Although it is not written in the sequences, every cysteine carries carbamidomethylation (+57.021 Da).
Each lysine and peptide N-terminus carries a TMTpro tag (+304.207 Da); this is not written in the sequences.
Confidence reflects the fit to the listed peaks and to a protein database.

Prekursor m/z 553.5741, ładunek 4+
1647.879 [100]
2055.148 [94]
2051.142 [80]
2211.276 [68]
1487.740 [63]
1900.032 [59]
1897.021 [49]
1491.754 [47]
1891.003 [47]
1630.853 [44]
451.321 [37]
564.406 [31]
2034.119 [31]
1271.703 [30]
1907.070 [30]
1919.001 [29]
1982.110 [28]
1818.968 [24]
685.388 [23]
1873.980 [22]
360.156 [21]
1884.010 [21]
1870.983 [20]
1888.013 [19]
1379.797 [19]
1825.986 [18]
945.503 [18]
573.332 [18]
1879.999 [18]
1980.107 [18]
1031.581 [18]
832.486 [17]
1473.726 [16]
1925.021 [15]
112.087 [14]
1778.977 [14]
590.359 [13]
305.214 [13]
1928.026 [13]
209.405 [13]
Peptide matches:
  ERLEAQTRPFDLK - high, 90%
Modifications: only the fixed ones
Precursor mass error: +0.2 ppm
Organism: Homo sapiens
Neutral mass: 2210.267 Da
Order not shown by the fragments: E1-R2, L3-E4, A5-Q6, T7-D11
Marked peaks: 1647.879 = b11; 2211.276 = prec; 1630.853 = b11-NH3; 451.321 = y1; 564.406 = y2; 1271.703 = b8-NH3; 360.156 = PFD internal; 1379.797 = y9; 573.332 = b2-NH3; 1031.581 = b6; 832.486 = b4; 112.087 = imm R-NH3; 590.359 = b2; 305.214 = intact tag

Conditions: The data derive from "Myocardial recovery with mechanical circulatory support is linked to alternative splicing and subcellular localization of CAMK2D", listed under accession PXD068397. In terms of species, the sample is from Homo sapiens. Proteolysis was carried out with trypsin. Acquisition was done on Q Exactive HF-X. The software merged each recognised isotope cluster into one peak at charge 1.